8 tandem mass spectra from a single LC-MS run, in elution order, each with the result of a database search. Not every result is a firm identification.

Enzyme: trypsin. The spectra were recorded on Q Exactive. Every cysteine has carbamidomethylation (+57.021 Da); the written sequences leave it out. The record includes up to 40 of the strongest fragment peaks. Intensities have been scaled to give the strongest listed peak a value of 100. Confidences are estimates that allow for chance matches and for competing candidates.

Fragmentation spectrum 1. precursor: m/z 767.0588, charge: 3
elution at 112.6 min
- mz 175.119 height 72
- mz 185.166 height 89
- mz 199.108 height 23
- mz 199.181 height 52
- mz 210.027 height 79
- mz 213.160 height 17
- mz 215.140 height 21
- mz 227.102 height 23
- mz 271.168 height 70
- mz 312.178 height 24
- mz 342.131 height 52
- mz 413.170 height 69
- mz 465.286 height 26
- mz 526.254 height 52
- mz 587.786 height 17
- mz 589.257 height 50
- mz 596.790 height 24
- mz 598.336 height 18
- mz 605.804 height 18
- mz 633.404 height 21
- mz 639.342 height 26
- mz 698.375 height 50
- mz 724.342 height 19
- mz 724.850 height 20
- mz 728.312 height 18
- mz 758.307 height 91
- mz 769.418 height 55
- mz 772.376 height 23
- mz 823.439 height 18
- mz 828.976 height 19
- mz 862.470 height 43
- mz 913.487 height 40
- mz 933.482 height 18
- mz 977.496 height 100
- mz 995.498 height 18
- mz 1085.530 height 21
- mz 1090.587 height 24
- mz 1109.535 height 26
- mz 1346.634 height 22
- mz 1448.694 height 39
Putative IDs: {"VLPEDAILTN(deam)GAGNYATWVHR selected as M+1": 0.80, "another sequence or form": 0.20}
Ion assignments:
- mz 175.119 height 72 label y1
- mz 185.166 height 89 label a2
- mz 199.108 height 23 label none
- mz 199.181 height 52 label none
- mz 210.027 height 79 label none
- mz 213.160 height 17 label b2
- mz 215.140 height 21 label none
- mz 227.102 height 23 label none
- mz 271.168 height 70 label none
- mz 312.178 height 24 label y2
- mz 342.131 height 52 label int(PED)
- mz 413.170 height 69 label int(PEDA)
- mz 465.286 height 26 label none
- mz 526.254 height 52 label int(PEDAI)
- mz 587.786 height 17 label y10^2
- mz 589.257 height 50 label none
- mz 596.790 height 24 label none
- mz 598.336 height 18 label none
- mz 605.804 height 18 label none
- mz 633.404 height 21 label none
- mz 639.342 height 26 label none
- mz 698.375 height 50 label y5
- mz 724.342 height 19 label y13^2
- mz 724.850 height 20 label y13^2+i
- mz 728.312 height 18 label none
- mz 758.307 height 91 label none
- mz 769.418 height 55 label y6
- mz 772.376 height 23 label y14-17^2
- mz 823.439 height 18 label none
- mz 828.976 height 19 label none
- mz 862.470 height 43 label none
- mz 913.487 height 40 label none
- mz 933.482 height 18 label none
- mz 977.496 height 100 label none
- mz 995.498 height 18 label none
- mz 1085.530 height 21 label y9-18
- mz 1090.587 height 24 label none
- mz 1109.535 height 26 label none
- mz 1346.634 height 22 label y12
- mz 1448.694 height 39 label none

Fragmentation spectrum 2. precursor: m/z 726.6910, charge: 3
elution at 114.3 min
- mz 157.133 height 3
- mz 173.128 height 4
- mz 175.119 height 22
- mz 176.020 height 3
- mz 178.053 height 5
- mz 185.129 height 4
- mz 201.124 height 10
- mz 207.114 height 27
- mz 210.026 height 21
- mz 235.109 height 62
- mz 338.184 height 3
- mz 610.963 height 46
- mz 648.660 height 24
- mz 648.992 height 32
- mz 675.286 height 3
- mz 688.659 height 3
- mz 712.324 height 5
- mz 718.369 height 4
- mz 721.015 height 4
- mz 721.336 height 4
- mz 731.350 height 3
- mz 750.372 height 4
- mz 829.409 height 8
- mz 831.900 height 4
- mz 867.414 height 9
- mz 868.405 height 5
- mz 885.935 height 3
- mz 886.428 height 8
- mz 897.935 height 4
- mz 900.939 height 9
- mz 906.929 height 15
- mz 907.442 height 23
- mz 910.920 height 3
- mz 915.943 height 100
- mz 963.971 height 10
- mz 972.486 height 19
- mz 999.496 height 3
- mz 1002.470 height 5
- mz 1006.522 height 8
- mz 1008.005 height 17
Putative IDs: {"YALPAYYIVAPAEASSNLAR and a calcium ion in place of two protons (+37.947 Da), position not fixed by the fragments": 0.15, "SFGDRGGRGGKPFGDRPSGDR": 0.10, "another sequence or form": 0.75}
Another sequence also explains some of the peaks.
Ion assignments, assuming the first:
- mz 157.133 height 3 label int(AL-28)
- mz 173.128 height 4 label none
- mz 175.119 height 22 label y1
- mz 176.020 height 3 label none
- mz 178.053 height 5 label none
- mz 185.129 height 4 label int(AL)
- mz 201.124 height 10 label none
- mz 207.114 height 27 label a2
- mz 210.026 height 21 label none
- mz 235.109 height 62 label b2
- mz 338.184 height 3 label none
- mz 610.963 height 46 label y17^3
- mz 648.660 height 24 label y18^3
- mz 648.992 height 32 label y18^3+i
- mz 675.286 height 3 label none
- mz 688.659 height 3 label none
- mz 712.324 height 5 label none
- mz 718.369 height 4 label none
- mz 721.015 height 4 label precursor-17^3
- mz 721.336 height 4 label none
- mz 731.350 height 3 label none
- mz 750.372 height 4 label y14^2
- mz 829.409 height 8 label none
- mz 831.900 height 4 label y15^2
- mz 867.414 height 9 label y16^2
- mz 868.405 height 5 label none
- mz 885.935 height 3 label none
- mz 886.428 height 8 label none
- mz 897.935 height 4 label none
- mz 900.939 height 9 label none
- mz 906.929 height 15 label y17-18^2
- mz 907.442 height 23 label none
- mz 910.920 height 3 label none
- mz 915.943 height 100 label y17^2
- mz 963.971 height 10 label y18-17^2
- mz 972.486 height 19 label y18^2
- mz 999.496 height 3 label y19-17^2
- mz 1002.470 height 5 label none
- mz 1006.522 height 8 label none
- mz 1008.005 height 17 label y19^2

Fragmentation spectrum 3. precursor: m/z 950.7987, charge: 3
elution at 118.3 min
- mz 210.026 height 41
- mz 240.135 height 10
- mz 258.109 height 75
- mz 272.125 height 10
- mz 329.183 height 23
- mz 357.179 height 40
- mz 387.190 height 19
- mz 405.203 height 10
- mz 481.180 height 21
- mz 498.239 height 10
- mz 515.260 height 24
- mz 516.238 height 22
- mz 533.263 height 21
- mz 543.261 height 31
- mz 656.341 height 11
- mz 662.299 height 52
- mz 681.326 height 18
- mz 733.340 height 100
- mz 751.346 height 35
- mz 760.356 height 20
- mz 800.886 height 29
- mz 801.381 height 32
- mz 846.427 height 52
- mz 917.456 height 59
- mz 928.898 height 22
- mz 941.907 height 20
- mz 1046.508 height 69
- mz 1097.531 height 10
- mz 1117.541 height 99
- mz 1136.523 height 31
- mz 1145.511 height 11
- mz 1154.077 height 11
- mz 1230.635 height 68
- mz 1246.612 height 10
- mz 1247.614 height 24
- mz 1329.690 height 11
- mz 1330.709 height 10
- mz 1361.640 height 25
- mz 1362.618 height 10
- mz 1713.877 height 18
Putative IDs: {"GAEVWIDGGHNPGAGTVIAEALAEQEEK selected as M+2": 0.99}
Calculated monoisotopic mass: 2847.3675 Da
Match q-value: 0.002
Ion assignments:
- mz 210.026 height 41 label none
- mz 240.135 height 10 label none
- mz 258.109 height 75 label b3
- mz 272.125 height 10 label int(AEA)
- mz 329.183 height 23 label a4
- mz 357.179 height 40 label b4
- mz 387.190 height 19 label y3-18
- mz 405.203 height 10 label y3
- mz 481.180 height 21 label none
- mz 498.239 height 10 label none
- mz 515.260 height 24 label y4-18
- mz 516.238 height 22 label y4-17
- mz 533.263 height 21 label y4
- mz 543.261 height 31 label b5
- mz 656.341 height 11 label b6
- mz 662.299 height 52 label y5
- mz 681.326 height 18 label b14^2
- mz 733.340 height 100 label y6
- mz 751.346 height 35 label b16-18^2
- mz 760.356 height 20 label b16^2
- mz 800.886 height 29 label b17-18^2
- mz 801.381 height 32 label b17-17^2
- mz 846.427 height 52 label y7
- mz 917.456 height 59 label y8
- mz 928.898 height 22 label none
- mz 941.907 height 20 label none
- mz 1046.508 height 69 label y9
- mz 1097.531 height 10 label none
- mz 1117.541 height 99 label y10
- mz 1136.523 height 31 label b11
- mz 1145.511 height 11 label none
- mz 1154.077 height 11 label none
- mz 1230.635 height 68 label y11
- mz 1246.612 height 10 label y24^2
- mz 1247.614 height 24 label none
- mz 1329.690 height 11 label y12
- mz 1330.709 height 10 label none
- mz 1361.640 height 25 label b14
- mz 1362.618 height 10 label none
- mz 1713.877 height 18 label b18-18

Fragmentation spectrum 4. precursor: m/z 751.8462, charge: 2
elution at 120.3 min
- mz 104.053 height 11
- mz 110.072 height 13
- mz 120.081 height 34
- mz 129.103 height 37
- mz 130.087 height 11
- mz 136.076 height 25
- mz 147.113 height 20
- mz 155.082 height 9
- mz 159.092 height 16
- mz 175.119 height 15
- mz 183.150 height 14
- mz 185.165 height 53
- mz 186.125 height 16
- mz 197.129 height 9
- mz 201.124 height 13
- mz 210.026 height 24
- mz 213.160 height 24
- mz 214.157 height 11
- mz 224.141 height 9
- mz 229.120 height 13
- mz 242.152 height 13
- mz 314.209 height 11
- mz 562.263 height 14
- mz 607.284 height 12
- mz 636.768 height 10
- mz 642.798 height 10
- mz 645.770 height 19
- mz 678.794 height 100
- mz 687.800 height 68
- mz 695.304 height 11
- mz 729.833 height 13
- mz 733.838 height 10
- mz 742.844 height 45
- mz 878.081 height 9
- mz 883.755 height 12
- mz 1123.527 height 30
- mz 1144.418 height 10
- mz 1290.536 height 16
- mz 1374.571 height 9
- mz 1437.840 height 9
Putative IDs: {"LVTVEDVFGGWDK and a calcium ion in place of two protons (+37.947 Da), position not fixed by the fragments": 0.40, "another sequence or form": 0.60}
Ion assignments:
- mz 104.053 height 11 label none
- mz 110.072 height 13 label none
- mz 120.081 height 34 label imm F
- mz 129.103 height 37 label y1-18
- mz 130.087 height 11 label y1-17
- mz 136.076 height 25 label none
- mz 147.113 height 20 label y1
- mz 155.082 height 9 label none
- mz 159.092 height 16 label imm W
- mz 175.119 height 15 label none
- mz 183.150 height 14 label none
- mz 185.165 height 53 label a2
- mz 186.125 height 16 label none
- mz 197.129 height 9 label none
- mz 201.124 height 13 label none
- mz 210.026 height 24 label none
- mz 213.160 height 24 label b2
- mz 214.157 height 11 label none
- mz 224.141 height 9 label none
- mz 229.120 height 13 label none
- mz 242.152 height 13 label none
- mz 314.209 height 11 label b3
- mz 562.263 height 14 label y5
- mz 607.284 height 12 label none
- mz 636.768 height 10 label y11-18^2
- mz 642.798 height 10 label none
- mz 645.770 height 19 label y11^2
- mz 678.794 height 100 label none
- mz 687.800 height 68 label none
- mz 695.304 height 11 label none
- mz 729.833 height 13 label none
- mz 733.838 height 10 label none
- mz 742.844 height 45 label precursor-18^2
- mz 878.081 height 9 label none
- mz 883.755 height 12 label none
- mz 1123.527 height 30 label none
- mz 1144.418 height 10 label none
- mz 1290.536 height 16 label y11
- mz 1374.571 height 9 label none
- mz 1437.840 height 9 label none

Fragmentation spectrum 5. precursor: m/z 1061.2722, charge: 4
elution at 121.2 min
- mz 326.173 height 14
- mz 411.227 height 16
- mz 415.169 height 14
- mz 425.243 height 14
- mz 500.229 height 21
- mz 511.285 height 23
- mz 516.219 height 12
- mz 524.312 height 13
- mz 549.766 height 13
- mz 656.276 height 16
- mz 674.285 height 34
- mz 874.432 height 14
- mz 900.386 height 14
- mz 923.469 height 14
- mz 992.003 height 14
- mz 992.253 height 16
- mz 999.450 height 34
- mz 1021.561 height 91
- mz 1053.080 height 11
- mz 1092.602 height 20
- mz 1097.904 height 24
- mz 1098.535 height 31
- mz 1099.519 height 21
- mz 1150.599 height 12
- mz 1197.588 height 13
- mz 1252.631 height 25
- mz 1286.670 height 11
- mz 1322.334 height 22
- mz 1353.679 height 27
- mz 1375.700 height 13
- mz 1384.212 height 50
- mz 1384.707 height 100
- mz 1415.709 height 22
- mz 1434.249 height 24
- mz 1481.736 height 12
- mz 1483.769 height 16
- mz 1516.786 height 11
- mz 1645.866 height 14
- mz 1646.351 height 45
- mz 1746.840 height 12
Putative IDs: {"FMPADMTSAPEVVVPEEFKKN(deam)GEILQTCAPEVTALYTK": 0.50, "another sequence or form": 0.50}
Ion assignments:
- mz 326.173 height 14 label int(PEV)
- mz 411.227 height 16 label y3
- mz 415.169 height 14 label int(MPAD)
- mz 425.243 height 14 label int(PEVV)
- mz 500.229 height 21 label none
- mz 511.285 height 23 label y9^2
- mz 516.219 height 12 label int(PADMT)
- mz 524.312 height 13 label y4
- mz 549.766 height 13 label none
- mz 656.276 height 16 label none
- mz 674.285 height 34 label none
- mz 874.432 height 14 label none
- mz 900.386 height 14 label none
- mz 923.469 height 14 label none
- mz 992.003 height 14 label none
- mz 992.253 height 16 label none
- mz 999.450 height 34 label none
- mz 1021.561 height 91 label y9
- mz 1053.080 height 11 label none
- mz 1092.602 height 20 label y10
- mz 1097.904 height 24 label none
- mz 1098.535 height 31 label none
- mz 1099.519 height 21 label none
- mz 1150.599 height 12 label none
- mz 1197.588 height 13 label none
- mz 1252.631 height 25 label y11
- mz 1286.670 height 11 label none
- mz 1322.334 height 22 label none
- mz 1353.679 height 27 label y12
- mz 1375.700 height 13 label y24-17^2
- mz 1384.212 height 50 label y24^2
- mz 1384.707 height 100 label y24^2+i
- mz 1415.709 height 22 label none
- mz 1434.249 height 24 label none
- mz 1481.736 height 12 label y13
- mz 1483.769 height 16 label none
- mz 1516.786 height 11 label none
- mz 1645.866 height 14 label y29^2
- mz 1646.351 height 45 label none
- mz 1746.840 height 12 label none

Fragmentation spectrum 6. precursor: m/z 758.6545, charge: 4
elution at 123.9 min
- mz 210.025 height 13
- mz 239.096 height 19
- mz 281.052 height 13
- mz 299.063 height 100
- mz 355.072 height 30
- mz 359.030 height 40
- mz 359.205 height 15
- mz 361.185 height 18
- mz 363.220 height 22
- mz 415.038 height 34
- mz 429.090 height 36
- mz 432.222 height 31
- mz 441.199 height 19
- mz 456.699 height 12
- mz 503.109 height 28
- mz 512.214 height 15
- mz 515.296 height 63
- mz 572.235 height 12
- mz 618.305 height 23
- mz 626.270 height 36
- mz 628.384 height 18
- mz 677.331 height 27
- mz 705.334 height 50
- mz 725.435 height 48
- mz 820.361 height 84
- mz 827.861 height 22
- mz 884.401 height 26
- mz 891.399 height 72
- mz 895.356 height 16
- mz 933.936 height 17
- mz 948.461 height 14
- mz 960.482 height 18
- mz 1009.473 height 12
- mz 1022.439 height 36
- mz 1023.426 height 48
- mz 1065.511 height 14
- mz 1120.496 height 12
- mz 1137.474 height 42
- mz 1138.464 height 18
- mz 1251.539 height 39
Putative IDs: {"IVPVEDMPFLEDGTHADIVLNPLGVPSR selected as M+1": 0.55, "another sequence or form": 0.45}
Ion assignments:
- mz 210.025 height 13 label none
- mz 239.096 height 19 label none
- mz 281.052 height 13 label none
- mz 299.063 height 100 label none
- mz 355.072 height 30 label none
- mz 359.030 height 40 label none
- mz 359.205 height 15 label y3
- mz 361.185 height 18 label none
- mz 363.220 height 22 label y7^2
- mz 415.038 height 34 label none
- mz 429.090 height 36 label none
- mz 432.222 height 31 label none
- mz 441.199 height 19 label none
- mz 456.699 height 12 label none
- mz 503.109 height 28 label none
- mz 512.214 height 15 label none
- mz 515.296 height 63 label y5
- mz 572.235 height 12 label none
- mz 618.305 height 23 label none
- mz 626.270 height 36 label none
- mz 628.384 height 18 label y6
- mz 677.331 height 27 label none
- mz 705.334 height 50 label none
- mz 725.435 height 48 label y7
- mz 820.361 height 84 label none
- mz 827.861 height 22 label none
- mz 884.401 height 26 label none
- mz 891.399 height 72 label none
- mz 895.356 height 16 label none
- mz 933.936 height 17 label b17^2
- mz 948.461 height 14 label none
- mz 960.482 height 18 label none
- mz 1009.473 height 12 label none
- mz 1022.439 height 36 label none
- mz 1023.426 height 48 label none
- mz 1065.511 height 14 label none
- mz 1120.496 height 12 label none
- mz 1137.474 height 42 label none
- mz 1138.464 height 18 label none
- mz 1251.539 height 39 label none

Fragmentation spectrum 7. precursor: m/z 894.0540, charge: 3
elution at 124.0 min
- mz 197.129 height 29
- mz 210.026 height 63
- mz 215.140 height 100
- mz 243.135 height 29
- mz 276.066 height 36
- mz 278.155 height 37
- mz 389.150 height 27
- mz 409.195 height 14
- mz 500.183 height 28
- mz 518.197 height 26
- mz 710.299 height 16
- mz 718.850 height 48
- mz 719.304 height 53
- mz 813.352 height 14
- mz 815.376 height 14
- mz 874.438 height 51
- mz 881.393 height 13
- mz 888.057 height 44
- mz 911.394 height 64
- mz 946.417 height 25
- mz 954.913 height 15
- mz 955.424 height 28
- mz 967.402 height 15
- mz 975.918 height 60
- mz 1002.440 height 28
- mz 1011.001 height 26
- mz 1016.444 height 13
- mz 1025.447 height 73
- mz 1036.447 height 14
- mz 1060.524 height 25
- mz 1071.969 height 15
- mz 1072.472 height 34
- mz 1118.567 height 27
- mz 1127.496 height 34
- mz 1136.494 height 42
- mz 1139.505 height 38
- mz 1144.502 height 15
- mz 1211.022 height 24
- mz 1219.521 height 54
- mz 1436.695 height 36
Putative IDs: {"EICDIVEGPVSAEVAATEYAEMMK + a calcium ion in place of two protons (+37.947 Da) (site open)": 0.40, "another sequence or form": 0.60}
Ion assignments:
- mz 197.129 height 29 label int(PV)
- mz 210.026 height 63 label none
- mz 215.140 height 100 label a2
- mz 243.135 height 29 label b2
- mz 276.066 height 36 label int(CD)
- mz 278.155 height 37 label y2
- mz 389.150 height 27 label int(ICD)
- mz 409.195 height 14 label y3
- mz 500.183 height 28 label b4-18
- mz 518.197 height 26 label b4
- mz 710.299 height 16 label none
- mz 718.850 height 48 label none
- mz 719.304 height 53 label none
- mz 813.352 height 14 label y22^3
- mz 815.376 height 14 label none
- mz 874.438 height 51 label none
- mz 881.393 height 13 label none
- mz 888.057 height 44 label precursor-18^3
- mz 911.394 height 64 label y17^2
- mz 946.417 height 25 label none
- mz 954.913 height 15 label none
- mz 955.424 height 28 label none
- mz 967.402 height 15 label y18-17^2
- mz 975.918 height 60 label y18^2
- mz 1002.440 height 28 label y8
- mz 1011.001 height 26 label none
- mz 1016.444 height 13 label y19-18^2
- mz 1025.447 height 73 label y19^2
- mz 1036.447 height 14 label none
- mz 1060.524 height 25 label none
- mz 1071.969 height 15 label none
- mz 1072.472 height 34 label none
- mz 1118.567 height 27 label none
- mz 1127.496 height 34 label none
- mz 1136.494 height 42 label none
- mz 1139.505 height 38 label y21^2
- mz 1144.502 height 15 label y10
- mz 1211.022 height 24 label y22-17^2
- mz 1219.521 height 54 label y22^2
- mz 1436.695 height 36 label none

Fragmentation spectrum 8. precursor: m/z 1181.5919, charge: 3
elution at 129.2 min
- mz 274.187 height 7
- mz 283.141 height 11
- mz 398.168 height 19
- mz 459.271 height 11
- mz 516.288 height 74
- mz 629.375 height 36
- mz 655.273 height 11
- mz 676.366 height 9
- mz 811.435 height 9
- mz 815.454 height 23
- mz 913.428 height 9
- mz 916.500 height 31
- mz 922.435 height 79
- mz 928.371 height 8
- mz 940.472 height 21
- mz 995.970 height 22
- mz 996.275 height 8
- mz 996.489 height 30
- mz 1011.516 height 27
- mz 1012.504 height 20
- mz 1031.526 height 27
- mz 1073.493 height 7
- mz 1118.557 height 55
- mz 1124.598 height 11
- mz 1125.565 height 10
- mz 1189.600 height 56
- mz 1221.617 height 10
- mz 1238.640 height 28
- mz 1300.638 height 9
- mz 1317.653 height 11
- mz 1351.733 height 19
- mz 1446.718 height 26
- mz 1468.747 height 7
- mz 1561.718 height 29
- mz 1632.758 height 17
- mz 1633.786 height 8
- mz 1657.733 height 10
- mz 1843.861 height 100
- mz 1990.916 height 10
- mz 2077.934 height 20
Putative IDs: {"LIGGDGAGAVEALNLLSFPNADEQASDTWLGGGAVR selected as M+1": 0.99}
Calculated monoisotopic mass: 3540.7485 Da
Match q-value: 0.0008
Ion assignments:
- mz 274.187 height 7 label y2
- mz 283.141 height 11 label int(PNA)
- mz 398.168 height 19 label int(PNAD)
- mz 459.271 height 11 label y5
- mz 516.288 height 74 label y6
- mz 629.375 height 36 label y7
- mz 655.273 height 11 label int(PNADEQ)
- mz 676.366 height 9 label none
- mz 811.435 height 9 label b10
- mz 815.454 height 23 label y8
- mz 913.428 height 9 label y18-18^2
- mz 916.500 height 31 label y9
- mz 922.435 height 79 label y18^2
- mz 928.371 height 8 label none
- mz 940.472 height 21 label b11
- mz 995.970 height 22 label y19^2
- mz 996.275 height 8 label none
- mz 996.489 height 30 label none
- mz 1011.516 height 27 label b12
- mz 1012.504 height 20 label none
- mz 1031.526 height 27 label y10
- mz 1073.493 height 7 label none
- mz 1118.557 height 55 label y11
- mz 1124.598 height 11 label b13
- mz 1125.565 height 10 label none
- mz 1189.600 height 56 label y12
- mz 1221.617 height 10 label b14-17
- mz 1238.640 height 28 label b14
- mz 1300.638 height 9 label y13-17
- mz 1317.653 height 11 label y13
- mz 1351.733 height 19 label b15
- mz 1446.718 height 26 label y14
- mz 1468.747 height 7 label none
- mz 1561.718 height 29 label y15
- mz 1632.758 height 17 label y16
- mz 1633.786 height 8 label none
- mz 1657.733 height 10 label none
- mz 1843.861 height 100 label y18
- mz 1990.916 height 10 label y19
- mz 2077.934 height 20 label y20